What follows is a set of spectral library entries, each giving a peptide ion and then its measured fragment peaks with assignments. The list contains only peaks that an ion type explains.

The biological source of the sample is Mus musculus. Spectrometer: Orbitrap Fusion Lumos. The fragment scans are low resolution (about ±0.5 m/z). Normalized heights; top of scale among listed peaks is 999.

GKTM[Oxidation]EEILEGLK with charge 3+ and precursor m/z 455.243
<peaks>
- {692.23, 190} "b6"
- {672.33, 198} "y6"
- {563.17, 163} "b5"
- {560.26, 141} "y5 13C"
- {559.36, 530} "y5"
- {447.29, 189} "y4 13C"
- {446.29, 610} "y4"
- {317.24, 523} "y3"
- {260.25, 168} "y2"
- {147.09, 738} "y1"
- {129.21, 999} "y1-H2O"
</peaks>
Reliability: 0.99